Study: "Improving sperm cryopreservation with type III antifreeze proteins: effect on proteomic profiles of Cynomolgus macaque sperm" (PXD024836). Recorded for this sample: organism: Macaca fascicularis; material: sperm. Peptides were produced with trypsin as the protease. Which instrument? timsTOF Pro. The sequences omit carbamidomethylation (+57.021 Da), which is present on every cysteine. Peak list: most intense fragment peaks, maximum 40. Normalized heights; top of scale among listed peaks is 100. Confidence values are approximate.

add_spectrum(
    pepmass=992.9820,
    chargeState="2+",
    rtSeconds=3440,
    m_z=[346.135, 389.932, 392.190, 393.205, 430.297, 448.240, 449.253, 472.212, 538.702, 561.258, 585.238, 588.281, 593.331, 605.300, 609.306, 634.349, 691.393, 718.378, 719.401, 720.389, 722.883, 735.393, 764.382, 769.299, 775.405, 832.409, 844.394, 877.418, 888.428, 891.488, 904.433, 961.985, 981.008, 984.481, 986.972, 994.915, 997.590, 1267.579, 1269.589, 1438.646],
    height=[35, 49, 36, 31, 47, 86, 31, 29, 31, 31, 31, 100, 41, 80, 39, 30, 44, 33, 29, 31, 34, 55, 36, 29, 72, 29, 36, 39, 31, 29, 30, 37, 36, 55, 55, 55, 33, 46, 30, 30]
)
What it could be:
* NVIMFLGDGM(ox)GVSTVTATR [high, 90%]
PTMs: oxidation on M10
Precursor error: -13.3 ppm
Matched intensity: 40%
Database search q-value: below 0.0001
Observed mass: 1983.949 Da
Order not shown by the fragments: N1-M4, D8-M10, G11-V12, S13-T14, T16-R19
Ion assignments:
mz,ion
588.281,b5-NH3+
448.240,y4+
605.300,b5+
775.405,b7+
984.481,prec-NH3++
735.393,y7+
1267.579,y13+
877.418,y17-H2O++
764.382,y15++
718.378,y7-NH3+
1438.646,b14+
891.488,y9+